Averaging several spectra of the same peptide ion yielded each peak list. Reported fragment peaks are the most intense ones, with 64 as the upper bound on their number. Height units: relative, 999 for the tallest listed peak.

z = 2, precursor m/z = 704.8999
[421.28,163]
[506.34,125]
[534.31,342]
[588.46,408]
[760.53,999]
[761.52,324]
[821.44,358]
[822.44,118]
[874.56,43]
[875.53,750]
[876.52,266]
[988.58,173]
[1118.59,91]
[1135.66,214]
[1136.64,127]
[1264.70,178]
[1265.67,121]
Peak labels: b2 at 421.28 | a3 at 506.34 | b3 at 534.31 | y4 at 588.46 | y6 at 760.53 | y6 M+1 at 761.52 | b6 at 821.44 | b6 M+1 at 822.44 | y7 at 875.53 | y7 M+1 at 876.52 | y8 at 988.58 | b9 at 1118.59 | y9 at 1135.66 | y9 M+1 at 1136.64
Proposed sequence: [iTRAQ4plex]-EFLN[Deamidated]GDLIAK[iTRAQ4plex]
Reliability: confident, 99%
Modifications: an iTRAQ 4-plex tag on the N-terminus, deamidation on N4 and an iTRAQ 4-plex tag on K10; Theoretical neutral mass: 1407.7853 Da; Explained intensity: 93%; Species: Arabidopsis thaliana

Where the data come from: The material is from Arabidopsis thaliana. Fragmentation by CID. MS2 resolution: low (0.5 m/z tolerance).